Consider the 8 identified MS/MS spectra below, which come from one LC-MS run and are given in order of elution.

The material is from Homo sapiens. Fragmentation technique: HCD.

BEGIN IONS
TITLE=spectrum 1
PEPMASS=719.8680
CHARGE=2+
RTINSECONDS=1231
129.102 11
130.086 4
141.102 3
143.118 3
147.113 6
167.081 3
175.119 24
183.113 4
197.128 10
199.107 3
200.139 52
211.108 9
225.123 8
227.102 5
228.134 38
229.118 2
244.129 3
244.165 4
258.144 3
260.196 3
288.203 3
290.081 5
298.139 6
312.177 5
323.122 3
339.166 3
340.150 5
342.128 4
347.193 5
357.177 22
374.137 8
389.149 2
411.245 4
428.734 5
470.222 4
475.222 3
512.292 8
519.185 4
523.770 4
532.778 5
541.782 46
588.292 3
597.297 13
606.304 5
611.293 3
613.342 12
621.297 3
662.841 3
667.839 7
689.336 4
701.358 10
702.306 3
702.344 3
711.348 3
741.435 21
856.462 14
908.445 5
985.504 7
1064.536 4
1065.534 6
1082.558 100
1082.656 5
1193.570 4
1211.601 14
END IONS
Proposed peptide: NLEPEDKTTVHR
Est. probability: 0.99
Peak labels: y1 = 175.119, int. EP-28 = 199.107, a2 = 200.139, b2-17 = 211.108, int. EP = 227.102, b2 = 228.134, int. DK = 244.129, y2 = 312.177, b3-18 = 339.166, b3-17 = 340.150, int. PED = 342.128, b3 = 357.177, y3 = 411.245, y7^2+ = 428.734, int. PEDK = 470.222, y4 = 512.292, y9-18^2+ = 532.778, y9^2+ = 541.782, y10-18^2+ = 597.297, y10^2+ = 606.304, y5 = 613.342, y11^2+ = 662.841, precursor-17^2+ = 711.348, y6 = 741.435, y7 = 856.462, y8 = 985.504, y9-17 = 1065.534, y9 = 1082.558, y10 = 1211.601

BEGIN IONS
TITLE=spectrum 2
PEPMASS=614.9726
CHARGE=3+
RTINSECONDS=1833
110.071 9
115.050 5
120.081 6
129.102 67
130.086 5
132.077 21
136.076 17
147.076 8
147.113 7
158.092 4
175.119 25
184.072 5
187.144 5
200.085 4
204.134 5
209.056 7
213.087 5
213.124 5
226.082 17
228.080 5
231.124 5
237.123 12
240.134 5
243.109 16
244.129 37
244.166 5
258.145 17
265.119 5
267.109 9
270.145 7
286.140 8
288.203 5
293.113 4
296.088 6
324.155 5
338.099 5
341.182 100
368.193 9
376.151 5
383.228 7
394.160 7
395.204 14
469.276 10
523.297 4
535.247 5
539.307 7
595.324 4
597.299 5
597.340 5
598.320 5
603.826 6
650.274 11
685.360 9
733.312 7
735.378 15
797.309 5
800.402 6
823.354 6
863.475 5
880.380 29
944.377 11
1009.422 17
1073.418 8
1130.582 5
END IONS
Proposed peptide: NQETYETLKHEKPPQ picked at isotope +1
Est. probability: 0.90
Peak labels: imm H = 110.071, imm Y = 136.076, y1 = 147.076, b2-17 = 226.082, b2 = 243.109, y2 = 244.129, y3-17 = 324.155, y3 = 341.182, y6^2+ = 368.193, int. ETY-18 = 376.151, int. ETY = 394.160, int. KHE = 395.204, y4 = 469.276, int. KHEK = 523.297, y9^2+ = 539.307, y5 = 598.320, y10^2+ = 603.826, y11^2+ = 685.360, y6 = 735.378, y13^2+ = 800.402, y7 = 863.475

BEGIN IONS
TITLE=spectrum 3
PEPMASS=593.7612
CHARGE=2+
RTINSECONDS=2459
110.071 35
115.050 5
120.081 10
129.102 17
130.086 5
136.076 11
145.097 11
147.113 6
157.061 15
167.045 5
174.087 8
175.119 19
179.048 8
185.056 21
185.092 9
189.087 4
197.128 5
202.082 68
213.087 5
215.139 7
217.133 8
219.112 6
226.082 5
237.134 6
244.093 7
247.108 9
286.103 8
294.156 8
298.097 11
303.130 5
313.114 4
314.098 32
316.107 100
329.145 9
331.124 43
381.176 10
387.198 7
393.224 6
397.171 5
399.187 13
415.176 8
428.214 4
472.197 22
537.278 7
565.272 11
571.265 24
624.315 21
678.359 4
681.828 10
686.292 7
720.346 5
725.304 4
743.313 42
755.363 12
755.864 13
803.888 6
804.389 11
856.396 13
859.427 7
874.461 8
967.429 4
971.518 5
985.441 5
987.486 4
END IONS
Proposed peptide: SNELGDVGVHC[Carbamidomethyl]
Est. probability: 0.99
Peak labels: imm H = 110.071, a2 = 174.087, y1 = 179.048, b2-17 = 185.056, b2 = 202.082, int. NE-18 = 226.082, int. VH = 237.134, int. NE = 244.093, int. GVH = 294.156, y2-18 = 298.097, a3 = 303.130, b3-18 = 313.114, b3-17 = 314.098, y2 = 316.107, int. GDVG = 329.145, b3 = 331.124, int. VGVH = 393.224, y3 = 415.176, y4 = 472.197, y5 = 571.265, y6 = 686.292, y7-18 = 725.304, y7 = 743.313, y8 = 856.396, y9-18 = 967.429, y9 = 985.441

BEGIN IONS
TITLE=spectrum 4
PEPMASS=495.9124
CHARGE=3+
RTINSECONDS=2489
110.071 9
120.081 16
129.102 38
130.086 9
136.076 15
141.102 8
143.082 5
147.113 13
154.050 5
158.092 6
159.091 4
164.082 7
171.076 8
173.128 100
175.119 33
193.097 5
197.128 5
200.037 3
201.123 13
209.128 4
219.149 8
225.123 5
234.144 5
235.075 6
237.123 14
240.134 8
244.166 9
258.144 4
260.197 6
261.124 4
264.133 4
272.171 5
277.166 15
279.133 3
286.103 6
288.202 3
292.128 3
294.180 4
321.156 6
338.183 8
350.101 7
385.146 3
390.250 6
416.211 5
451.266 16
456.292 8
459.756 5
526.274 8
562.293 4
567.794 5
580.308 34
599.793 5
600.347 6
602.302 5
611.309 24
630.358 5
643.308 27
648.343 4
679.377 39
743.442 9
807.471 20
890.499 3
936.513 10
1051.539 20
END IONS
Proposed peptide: SLSM[Oxidation]DEKVELYR
Est. probability: 0.99
Peak labels: imm Y = 136.076, y1-17 = 158.092, a2 = 173.128, y1 = 175.119, b2 = 201.123, int. SM[Oxidation] = 235.075, int. EK-18 = 240.134, int. EK = 258.144, y2-17 = 321.156, y2 = 338.183, int. SM[Oxidation]D = 350.101, y3 = 451.266, y7-18^2+ = 459.756, y8^2+ = 526.274, y4-18 = 562.293, y9-64^2+ = 567.794, y4 = 580.308, y9^2+ = 599.793, y10-64^2+ = 611.309, y10^2+ = 643.308, y5 = 679.377, y6 = 807.471, y7 = 936.513, y8 = 1051.539

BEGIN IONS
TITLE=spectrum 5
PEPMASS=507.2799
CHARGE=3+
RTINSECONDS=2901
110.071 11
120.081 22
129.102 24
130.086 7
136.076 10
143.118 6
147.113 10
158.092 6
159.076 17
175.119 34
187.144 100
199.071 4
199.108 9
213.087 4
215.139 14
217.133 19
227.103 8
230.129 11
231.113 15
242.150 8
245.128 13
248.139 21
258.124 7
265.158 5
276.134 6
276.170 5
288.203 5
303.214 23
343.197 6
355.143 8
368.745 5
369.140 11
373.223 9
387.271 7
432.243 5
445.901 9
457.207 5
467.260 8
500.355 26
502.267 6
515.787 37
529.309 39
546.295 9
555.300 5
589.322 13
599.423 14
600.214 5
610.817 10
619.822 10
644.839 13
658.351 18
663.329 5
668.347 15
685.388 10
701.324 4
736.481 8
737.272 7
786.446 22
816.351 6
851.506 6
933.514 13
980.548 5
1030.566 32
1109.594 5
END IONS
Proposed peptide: TLQFPFKEPEKR
Est. probability: 0.99
Peak labels: imm F = 120.081, y1-17 = 158.092, y1 = 175.119, a2 = 187.144, int. EP-28 = 199.108, b2 = 215.139, int. FP-28 = 217.133, int. EP = 227.103, int. LQ = 242.150, int. FP = 245.128, int. QF-28 = 248.139, y4^2+ = 265.158, int. QF = 276.134, int. FK = 276.170, y2 = 303.214, b3 = 343.197, int. PFK = 373.223, y7^2+ = 467.260, int. PFKE = 502.267, y8^2+ = 515.787, y4 = 529.309, y9^2+ = 589.322, y10-17^2+ = 644.839, y5 = 658.351, y6 = 786.446, y7 = 933.514, y8 = 1030.566

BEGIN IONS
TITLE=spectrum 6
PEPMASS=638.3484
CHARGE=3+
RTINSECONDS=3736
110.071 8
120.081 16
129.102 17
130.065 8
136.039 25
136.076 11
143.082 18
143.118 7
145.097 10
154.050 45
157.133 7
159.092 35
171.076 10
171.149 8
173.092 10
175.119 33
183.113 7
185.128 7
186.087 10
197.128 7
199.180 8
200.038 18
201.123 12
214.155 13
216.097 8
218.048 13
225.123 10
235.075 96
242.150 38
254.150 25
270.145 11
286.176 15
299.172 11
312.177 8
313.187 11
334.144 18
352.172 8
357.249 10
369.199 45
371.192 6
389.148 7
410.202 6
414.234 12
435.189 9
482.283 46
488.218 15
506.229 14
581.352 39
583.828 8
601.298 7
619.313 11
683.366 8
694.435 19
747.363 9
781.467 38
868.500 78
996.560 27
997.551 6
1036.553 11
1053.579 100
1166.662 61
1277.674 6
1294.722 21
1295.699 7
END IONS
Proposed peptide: SM[Oxidation]VTALQLGQSSLVLGHR
Est. probability: 0.99
Peak labels: imm H = 110.071, int. TA-28 = 145.097, int. AL-28 = 157.133, b2-64 = 171.076, int. TA = 173.092, y1 = 175.119, int. VT-18 = 183.113, int. AL = 185.128, int. GQ = 186.087, int. VT = 201.123, int. LQ-28 = 214.155, int. QS = 216.097, b2 = 235.075, int. LQ = 242.150, b3-64 = 270.145, int. TAL = 286.176, int. QLG = 299.172, y2 = 312.177, int. ALQ = 313.187, b3 = 334.144, y3-17 = 352.172, y3 = 369.199, b4-64 = 371.192, int. TALQ = 414.234, b4 = 435.189, y4 = 482.283, b5-18 = 488.218, b5 = 506.229, y5 = 581.352, b6-18 = 601.298, b6 = 619.313, y6 = 694.435, b7 = 747.363, y7 = 781.467, y8 = 868.500, y9 = 996.560, y10-17 = 1036.553, y10 = 1053.579, y11 = 1166.662, y12 = 1294.722

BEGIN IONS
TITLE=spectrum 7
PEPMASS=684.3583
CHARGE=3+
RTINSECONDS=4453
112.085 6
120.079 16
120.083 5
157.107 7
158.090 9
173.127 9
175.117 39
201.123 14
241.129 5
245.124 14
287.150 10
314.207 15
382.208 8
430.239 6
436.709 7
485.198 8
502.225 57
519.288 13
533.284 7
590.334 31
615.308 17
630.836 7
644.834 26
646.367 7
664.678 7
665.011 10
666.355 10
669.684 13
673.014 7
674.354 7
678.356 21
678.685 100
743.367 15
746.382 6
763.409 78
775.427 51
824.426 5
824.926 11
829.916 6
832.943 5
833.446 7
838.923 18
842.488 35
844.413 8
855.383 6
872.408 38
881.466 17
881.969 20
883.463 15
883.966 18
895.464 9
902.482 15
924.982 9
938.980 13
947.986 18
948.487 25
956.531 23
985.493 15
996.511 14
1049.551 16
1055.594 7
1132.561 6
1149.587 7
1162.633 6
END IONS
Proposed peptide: RETDLQELFRPFGSISR
Est. probability: 0.99
Peak labels: imm R-17 = 112.085, imm F = 120.079, y1-18 = 157.107, y1-17 = 158.090, int. SI-28 = 173.127, y1 = 175.117, int. SI = 201.123, y2-17 = 245.124, y7^2+ = 382.208, b7^2+ = 436.709, b4-17 = 485.198, b4 = 502.225, y5 = 519.288, y10^2+ = 590.334, b5 = 615.308, b10^2+ = 644.834, y6 = 666.355, precursor-18^3+ = 678.356, precursor-17^3+ = 678.685, b6 = 743.367, y7-17 = 746.382, y7 = 763.409, y13^2+ = 775.427, y14-17^2+ = 824.426, b14-18^2+ = 829.916, y14^2+ = 832.943, y14^2+ 13C = 833.446, b14^2+ = 838.923, a7 = 844.413, b7-17 = 855.383, b7 = 872.408, y15^2+ = 883.463, y15^2+ 13C = 883.966, b15^2+ = 895.464, y8-17 = 902.482, b16^2+ = 938.980, y16^2+ = 947.986, y16^2+ 13C = 948.487, b8 = 985.493, y9-17 = 1049.551, b9 = 1132.561, y10-17 = 1162.633

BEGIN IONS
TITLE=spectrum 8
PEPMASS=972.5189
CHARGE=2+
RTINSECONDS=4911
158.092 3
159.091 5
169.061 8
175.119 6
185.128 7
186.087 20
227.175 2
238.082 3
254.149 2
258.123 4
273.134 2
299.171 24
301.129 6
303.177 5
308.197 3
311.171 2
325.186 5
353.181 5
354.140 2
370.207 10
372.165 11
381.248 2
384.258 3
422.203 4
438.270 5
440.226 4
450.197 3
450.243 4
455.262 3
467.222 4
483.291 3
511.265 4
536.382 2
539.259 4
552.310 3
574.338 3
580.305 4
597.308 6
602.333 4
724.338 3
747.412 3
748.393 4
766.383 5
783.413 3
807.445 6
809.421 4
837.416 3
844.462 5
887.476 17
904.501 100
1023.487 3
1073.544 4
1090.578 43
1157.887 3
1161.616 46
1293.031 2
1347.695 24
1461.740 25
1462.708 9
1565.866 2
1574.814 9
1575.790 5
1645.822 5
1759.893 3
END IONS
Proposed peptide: GQLALNWAWPPIFFGAR
Est. probability: 0.99
Peak labels: a2 = 158.092, imm W = 159.091, b2-17 = 169.061, y1 = 175.119, int. LA = 185.128, b2 = 186.087, int. WA = 258.123, int. NW-28 = 273.134, b3 = 299.171, int. NW = 301.129, y3 = 303.177, int. PPI = 308.197, b4-17 = 353.181, b4 = 370.207, int. NWA = 372.165, y4 = 450.243, int. PPIF = 455.262, b5 = 483.291, b6-17 = 580.305, y5 = 597.308, int. PPIFF = 602.333, b7-17 = 766.383, b7 = 783.413, y7 = 807.445, b8-17 = 837.416, y8-17 = 887.476, y8 = 904.501, y9-17 = 1073.544, y9 = 1090.578, y10 = 1161.616, y12 = 1461.740, y13 = 1574.814